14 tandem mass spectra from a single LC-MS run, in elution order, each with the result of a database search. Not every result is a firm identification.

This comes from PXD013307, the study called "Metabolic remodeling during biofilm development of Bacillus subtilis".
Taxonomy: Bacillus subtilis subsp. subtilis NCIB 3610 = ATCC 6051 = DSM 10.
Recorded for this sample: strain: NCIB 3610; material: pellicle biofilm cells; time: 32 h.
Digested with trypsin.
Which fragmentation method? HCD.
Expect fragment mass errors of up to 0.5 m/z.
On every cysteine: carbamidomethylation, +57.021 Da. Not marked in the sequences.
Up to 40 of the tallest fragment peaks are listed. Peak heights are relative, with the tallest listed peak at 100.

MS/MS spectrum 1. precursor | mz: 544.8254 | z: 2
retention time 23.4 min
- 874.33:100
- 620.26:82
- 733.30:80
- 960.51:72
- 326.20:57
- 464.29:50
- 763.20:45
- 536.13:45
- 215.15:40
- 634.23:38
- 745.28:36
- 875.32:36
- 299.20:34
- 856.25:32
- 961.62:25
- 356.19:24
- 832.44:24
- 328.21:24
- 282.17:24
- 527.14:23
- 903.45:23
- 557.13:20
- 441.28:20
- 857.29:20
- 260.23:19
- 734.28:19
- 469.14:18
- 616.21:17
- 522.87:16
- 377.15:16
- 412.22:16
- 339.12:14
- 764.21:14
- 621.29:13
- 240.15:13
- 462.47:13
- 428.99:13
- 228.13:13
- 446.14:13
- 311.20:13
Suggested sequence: KGAVIGTSSLR
Posterior probability: 99%
Elemental formula: C46H85N15O15 | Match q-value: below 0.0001
Ions assigned: {"b3-NH3": 240.15, "y5²⁺": 282.17, "a4": 328.21, "b4-NH3": 339.12, "b4": 356.19, "a5": 441.28, "b5": 469.14, "prec-H2O²⁺": 536.13, "y6": 620.26, "y6+i": 621.29, "y7": 733.30, "y7+i": 734.28, "y8": 832.44, "y9": 903.45, "y10": 960.51, "y10+i": 961.62}

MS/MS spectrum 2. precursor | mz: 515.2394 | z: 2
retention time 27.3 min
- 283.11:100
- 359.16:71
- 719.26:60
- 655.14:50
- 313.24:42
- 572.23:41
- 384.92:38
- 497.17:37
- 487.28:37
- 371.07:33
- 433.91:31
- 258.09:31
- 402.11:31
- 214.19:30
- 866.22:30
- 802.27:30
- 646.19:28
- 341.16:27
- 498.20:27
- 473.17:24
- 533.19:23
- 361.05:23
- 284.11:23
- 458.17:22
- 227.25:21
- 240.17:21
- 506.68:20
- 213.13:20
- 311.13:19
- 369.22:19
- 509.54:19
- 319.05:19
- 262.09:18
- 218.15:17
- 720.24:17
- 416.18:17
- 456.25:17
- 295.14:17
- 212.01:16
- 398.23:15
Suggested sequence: YFM(ox)VNPDK
Posterior probability: 99%
Elemental formula: C47H68N10O14S | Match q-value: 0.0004
Ions assigned: {"y2": 262.09, "a2": 283.11, "b2": 311.13, "y3-H2O": 341.16, "y3": 359.16, "y7²⁺": 433.91, "b3": 458.17, "y4": 473.17, "y5": 572.23, "y6": 719.26, "y6+i": 720.24, "y7 or b7-NH3": 866.22}

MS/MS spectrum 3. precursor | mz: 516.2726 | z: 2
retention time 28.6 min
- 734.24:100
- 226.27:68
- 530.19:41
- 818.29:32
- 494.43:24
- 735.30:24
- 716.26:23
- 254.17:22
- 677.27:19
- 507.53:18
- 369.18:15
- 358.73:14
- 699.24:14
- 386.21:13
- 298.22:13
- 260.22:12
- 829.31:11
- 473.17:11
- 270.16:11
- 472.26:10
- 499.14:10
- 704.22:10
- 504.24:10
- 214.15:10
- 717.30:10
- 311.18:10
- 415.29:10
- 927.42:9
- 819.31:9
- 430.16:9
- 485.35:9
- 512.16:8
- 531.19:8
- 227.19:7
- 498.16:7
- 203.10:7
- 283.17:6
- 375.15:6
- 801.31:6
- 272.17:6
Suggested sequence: NVNSIEDLK
Posterior probability: 90%
Elemental formula: C43H74N12O17 | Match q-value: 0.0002
Ions assigned: {"b2": 214.15, "y2": 260.22, "b3-NH3": 311.18, "y3": 375.15, "b4": 415.29, "y4": 504.24, "prec-H2O²⁺": 507.53, "y6": 704.22, "y7-NH3": 801.31, "y7": 818.29, "y7+i": 819.31}

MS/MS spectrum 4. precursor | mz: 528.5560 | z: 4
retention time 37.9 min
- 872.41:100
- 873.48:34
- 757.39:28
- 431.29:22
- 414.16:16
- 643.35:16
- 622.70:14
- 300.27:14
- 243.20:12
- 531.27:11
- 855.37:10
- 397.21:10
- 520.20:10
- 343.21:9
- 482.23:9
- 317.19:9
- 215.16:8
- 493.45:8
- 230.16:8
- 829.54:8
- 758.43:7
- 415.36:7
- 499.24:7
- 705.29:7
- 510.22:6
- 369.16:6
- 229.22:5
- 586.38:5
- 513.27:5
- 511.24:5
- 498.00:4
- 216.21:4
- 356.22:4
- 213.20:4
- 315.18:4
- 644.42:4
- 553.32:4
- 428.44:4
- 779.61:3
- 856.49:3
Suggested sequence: IEIVVSKVPVDQVTETAKR
Posterior probability: 90%
Elemental formula: C93H163N25O30 | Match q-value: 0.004
Ions assigned: {"a2": 215.16, "b2": 243.20, "y14³⁺": 520.20, "y11²⁺": 622.70, "y6": 705.29, "y14²⁺": 779.61}

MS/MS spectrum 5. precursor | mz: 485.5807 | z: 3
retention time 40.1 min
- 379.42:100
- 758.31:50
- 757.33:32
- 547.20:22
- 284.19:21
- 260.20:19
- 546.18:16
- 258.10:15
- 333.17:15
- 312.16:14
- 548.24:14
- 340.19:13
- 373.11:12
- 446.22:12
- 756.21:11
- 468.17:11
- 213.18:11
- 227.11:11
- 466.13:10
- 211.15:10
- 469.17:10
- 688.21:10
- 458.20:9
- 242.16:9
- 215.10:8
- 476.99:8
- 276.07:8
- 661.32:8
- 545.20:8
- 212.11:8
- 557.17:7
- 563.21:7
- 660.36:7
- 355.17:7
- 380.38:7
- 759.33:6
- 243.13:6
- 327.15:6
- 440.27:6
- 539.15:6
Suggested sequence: DTLPGPWNQIGEK
Posterior probability: 90%
Elemental formula: C65H99N17O21 | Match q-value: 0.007
Ions assigned: {"y2-H2O": 258.10, "y2": 276.07, "b3-H2O": 312.16, "y3": 333.17, "y4": 446.22, "b5-H2O": 466.13, "y5-NH3": 557.17, "y12-H2O²⁺": 661.32, "y6": 688.21}

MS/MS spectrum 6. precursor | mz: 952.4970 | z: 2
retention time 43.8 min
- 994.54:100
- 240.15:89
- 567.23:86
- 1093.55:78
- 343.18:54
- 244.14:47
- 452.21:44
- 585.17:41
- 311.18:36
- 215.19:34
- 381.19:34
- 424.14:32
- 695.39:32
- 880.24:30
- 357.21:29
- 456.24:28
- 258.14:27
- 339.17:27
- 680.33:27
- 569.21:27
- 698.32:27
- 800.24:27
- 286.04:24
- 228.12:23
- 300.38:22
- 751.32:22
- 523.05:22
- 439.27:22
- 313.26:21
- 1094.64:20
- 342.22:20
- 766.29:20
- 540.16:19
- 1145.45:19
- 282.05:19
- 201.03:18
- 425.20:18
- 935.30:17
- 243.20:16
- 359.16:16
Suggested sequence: ELGGLDILVNNAGEQHPK
Posterior probability: 99%
Elemental formula: C82H134N24O28 | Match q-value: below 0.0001
Ions assigned: {"a2": 215.19, "b2": 243.20, "y2": 244.14, "b3-H2O": 282.05, "b4-H2O": 339.17, "b4": 357.21, "y3": 381.19, "b5-H2O": 452.21, "b6-H2O": 567.23, "b6": 585.17, "b7-H2O": 680.33, "y6": 695.39, "b7": 698.32, "y7": 766.29, "y9": 994.54, "y10": 1093.55, "y10+i": 1094.64}

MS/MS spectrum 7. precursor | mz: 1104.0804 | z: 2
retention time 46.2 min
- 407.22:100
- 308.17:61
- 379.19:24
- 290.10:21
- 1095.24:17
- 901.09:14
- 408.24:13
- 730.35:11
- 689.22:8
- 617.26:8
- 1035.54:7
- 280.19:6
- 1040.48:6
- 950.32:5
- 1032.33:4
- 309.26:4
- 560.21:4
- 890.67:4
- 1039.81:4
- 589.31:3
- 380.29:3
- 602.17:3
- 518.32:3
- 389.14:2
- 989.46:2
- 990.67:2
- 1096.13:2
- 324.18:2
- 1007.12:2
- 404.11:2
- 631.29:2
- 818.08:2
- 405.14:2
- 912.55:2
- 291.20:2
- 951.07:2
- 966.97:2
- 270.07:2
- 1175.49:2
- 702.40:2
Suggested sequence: HGIVPIICVGETLEEREAGK
Posterior probability: 99%
Elemental formula: C95H159N27O31S | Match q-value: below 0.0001
Ions assigned: {"a3": 280.19, "b3-H2O": 290.10, "b3": 308.17, "a4": 379.19, "b4-H2O": 389.14, "y4": 404.11, "b4": 407.22, "b4+i": 408.24, "y5": 560.21, "a6": 589.31, "b6": 617.26, "y6": 689.22, "b7": 730.35, "y16²⁺": 901.09, "y17²⁺": 950.32, "b9": 989.46, "y9": 1032.33, "y19²⁺": 1035.54, "prec-H2O²⁺": 1095.24, "b11": 1175.49}

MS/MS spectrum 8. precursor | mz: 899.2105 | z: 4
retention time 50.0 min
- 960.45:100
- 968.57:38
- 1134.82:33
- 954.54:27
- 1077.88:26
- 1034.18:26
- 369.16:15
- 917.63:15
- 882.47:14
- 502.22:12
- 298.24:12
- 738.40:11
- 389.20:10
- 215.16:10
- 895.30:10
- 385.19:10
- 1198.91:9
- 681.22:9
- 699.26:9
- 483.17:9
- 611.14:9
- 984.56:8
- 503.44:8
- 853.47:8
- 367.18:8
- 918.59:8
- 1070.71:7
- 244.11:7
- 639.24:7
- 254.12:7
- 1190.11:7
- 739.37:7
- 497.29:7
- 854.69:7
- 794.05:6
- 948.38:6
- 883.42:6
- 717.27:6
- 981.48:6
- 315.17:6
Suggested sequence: LTTSWGAPVGDNQNSMTAGSRGPTLIQDVHLLEK
Posterior probability: 90%
Elemental formula: C154H249N45O52S | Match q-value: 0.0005
Ions assigned: {"b2": 215.16, "b3-H2O": 298.24, "b4-H2O": 385.19, "y3": 389.20, "y4": 502.22, "y5": 639.24, "b7-H2O": 699.26, "b7": 717.27, "y6": 738.40, "y6+i": 739.37, "y7": 853.47, "y16²⁺": 882.47, "y17²⁺": 917.63, "y8": 981.48}

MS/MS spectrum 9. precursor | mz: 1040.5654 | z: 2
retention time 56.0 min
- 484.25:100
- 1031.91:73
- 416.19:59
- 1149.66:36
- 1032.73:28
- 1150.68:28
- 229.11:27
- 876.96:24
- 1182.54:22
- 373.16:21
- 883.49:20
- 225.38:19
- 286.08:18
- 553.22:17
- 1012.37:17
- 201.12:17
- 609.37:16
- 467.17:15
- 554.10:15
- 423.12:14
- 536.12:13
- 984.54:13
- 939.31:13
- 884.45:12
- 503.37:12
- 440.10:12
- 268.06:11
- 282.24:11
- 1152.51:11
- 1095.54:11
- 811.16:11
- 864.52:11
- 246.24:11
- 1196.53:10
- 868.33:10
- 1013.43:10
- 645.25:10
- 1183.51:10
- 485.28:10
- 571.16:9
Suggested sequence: RIVDFLSGTVYAIGGDIQR
Posterior probability: 60%
Other candidates: other (prob. 40%)
Ions assigned: {"y2-NH3": 286.08, "y3": 416.19, "b4-NH3": 467.17, "b4": 484.25, "b4+i": 485.28, "y6": 645.25, "prec-H2O²⁺": 1031.91}

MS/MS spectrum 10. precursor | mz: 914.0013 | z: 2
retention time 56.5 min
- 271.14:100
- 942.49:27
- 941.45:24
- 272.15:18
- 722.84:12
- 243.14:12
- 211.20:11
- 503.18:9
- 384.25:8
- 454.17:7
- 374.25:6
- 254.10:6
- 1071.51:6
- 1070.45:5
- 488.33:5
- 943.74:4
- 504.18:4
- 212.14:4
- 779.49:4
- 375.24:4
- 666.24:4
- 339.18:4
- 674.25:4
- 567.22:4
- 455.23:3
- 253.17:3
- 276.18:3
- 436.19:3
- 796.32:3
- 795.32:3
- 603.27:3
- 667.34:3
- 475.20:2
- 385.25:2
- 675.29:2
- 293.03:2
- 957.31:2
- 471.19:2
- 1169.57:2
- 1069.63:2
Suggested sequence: NGVIPIYEPGLADLVEK
Posterior probability: 99%
Elemental formula: C84H135N19O26 | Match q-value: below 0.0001
Ions assigned: {"a3": 243.14, "b3-H2O": 253.17, "b3-NH3": 254.10, "b3": 271.14, "y2": 276.18, "y3": 375.24, "b4": 384.25, "b4+i": 385.25, "y4": 488.33, "y5": 603.27, "y13²⁺": 722.84, "y9": 941.45, "y10": 1070.45}

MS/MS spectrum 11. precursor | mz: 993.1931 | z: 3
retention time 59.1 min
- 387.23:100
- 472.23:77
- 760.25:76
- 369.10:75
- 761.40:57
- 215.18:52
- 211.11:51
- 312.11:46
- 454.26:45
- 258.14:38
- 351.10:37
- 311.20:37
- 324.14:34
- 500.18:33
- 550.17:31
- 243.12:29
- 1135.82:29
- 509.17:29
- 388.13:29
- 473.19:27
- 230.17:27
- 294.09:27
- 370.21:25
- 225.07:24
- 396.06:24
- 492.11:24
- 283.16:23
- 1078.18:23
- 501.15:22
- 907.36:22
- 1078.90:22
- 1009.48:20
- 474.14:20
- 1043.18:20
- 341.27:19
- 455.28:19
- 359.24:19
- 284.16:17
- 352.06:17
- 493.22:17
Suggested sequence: ELSGIPIIANINAGHTSPIATFPIGGTCR
Posterior probability: 90%
Elemental formula: C131H213N37O40S | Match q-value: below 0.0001
Ions assigned: {"a2": 215.18, "b2-H2O": 225.07, "b2": 243.12, "b3-H2O": 312.11, "b4-H2O": 369.10, "b4-H2O+i": 370.21, "b4": 387.23, "b4+i": 388.13, "y8²⁺": 454.26, "a5": 472.23, "b5": 500.18, "y5": 550.17, "y7": 760.25, "y8": 907.36, "y21²⁺": 1078.18}

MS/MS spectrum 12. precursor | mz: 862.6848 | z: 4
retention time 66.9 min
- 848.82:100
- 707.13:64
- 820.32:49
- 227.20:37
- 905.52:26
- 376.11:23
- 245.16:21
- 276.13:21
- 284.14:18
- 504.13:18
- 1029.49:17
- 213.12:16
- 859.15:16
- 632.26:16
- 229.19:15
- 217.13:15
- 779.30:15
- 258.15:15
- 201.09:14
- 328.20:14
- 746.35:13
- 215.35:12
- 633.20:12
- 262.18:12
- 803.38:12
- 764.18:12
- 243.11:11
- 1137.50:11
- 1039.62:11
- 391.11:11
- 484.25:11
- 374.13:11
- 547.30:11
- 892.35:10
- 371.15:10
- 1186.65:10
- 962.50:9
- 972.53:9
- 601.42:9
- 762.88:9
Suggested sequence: ILKEMEDLGFSDFNLGPEPEFFLFKLDEK
Posterior probability: 99%
Elemental formula: C162H239N33O48S | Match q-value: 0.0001
Ions assigned: {"b2": 227.20, "y2": 276.13, "y3-NH3": 374.13, "y3": 391.11, "b4": 484.25, "y4": 504.13, "y5": 632.26, "y11²⁺": 707.13, "y6": 779.30, "b14²⁺": 820.32, "y14²⁺": 848.82, "b7": 859.15, "y7": 892.35, "y16²⁺": 962.50, "b8": 972.53, "b9": 1029.49, "y8": 1039.62, "y9": 1186.65}

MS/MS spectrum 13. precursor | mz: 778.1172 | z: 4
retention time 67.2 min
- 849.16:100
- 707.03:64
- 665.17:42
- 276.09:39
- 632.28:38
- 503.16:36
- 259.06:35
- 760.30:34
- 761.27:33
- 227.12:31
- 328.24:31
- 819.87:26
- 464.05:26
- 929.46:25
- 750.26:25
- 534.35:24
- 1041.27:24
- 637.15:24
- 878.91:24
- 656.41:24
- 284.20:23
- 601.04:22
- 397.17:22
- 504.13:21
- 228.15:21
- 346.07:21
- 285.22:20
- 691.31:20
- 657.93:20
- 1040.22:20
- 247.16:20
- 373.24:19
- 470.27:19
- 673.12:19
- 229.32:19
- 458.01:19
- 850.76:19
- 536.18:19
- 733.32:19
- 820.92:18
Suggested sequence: EM(ox)EDLGFSDFNLGPEPEFFLFKLDEK
Posterior probability: 90%
Elemental formula: C144H205N29O46S | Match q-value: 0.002
Ions assigned: {"b2-H2O or y2-NH3": 259.06, "y2": 276.09, "b4-H2O": 503.16, "y5": 632.28, "b6-H2O": 673.12, "b6": 691.31, "y11²⁺": 707.03, "y13²⁺": 819.87, "b9": 1040.22}

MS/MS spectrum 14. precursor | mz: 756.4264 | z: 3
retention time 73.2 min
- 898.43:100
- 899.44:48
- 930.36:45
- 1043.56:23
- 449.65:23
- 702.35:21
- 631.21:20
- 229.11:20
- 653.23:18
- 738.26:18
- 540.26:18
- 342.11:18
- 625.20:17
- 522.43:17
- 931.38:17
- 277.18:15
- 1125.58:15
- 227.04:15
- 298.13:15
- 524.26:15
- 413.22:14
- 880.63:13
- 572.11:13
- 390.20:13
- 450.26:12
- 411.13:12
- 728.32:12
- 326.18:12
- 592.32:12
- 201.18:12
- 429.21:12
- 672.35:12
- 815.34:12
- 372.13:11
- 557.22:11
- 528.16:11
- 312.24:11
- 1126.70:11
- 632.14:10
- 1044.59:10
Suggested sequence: M(ox)ELQLALDLVNIPEAIELVK
Posterior probability: 99%
Elemental formula: C102H175N23O32S | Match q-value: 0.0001
Ions assigned: {"y2-NH3": 229.11, "b2": 277.18, "y3-NH3": 342.11, "b3-H2O": 372.13, "b3": 390.20, "b10²⁺": 572.11, "b5": 631.21, "b5+i": 632.14, "y6": 672.35, "b6": 702.35, "b7": 815.34, "y8": 898.43, "y8+i": 899.44, "b8": 930.36, "b8+i": 931.38, "b9": 1043.56, "b9+i": 1044.59, "y10": 1125.58, "y10+i": 1126.70}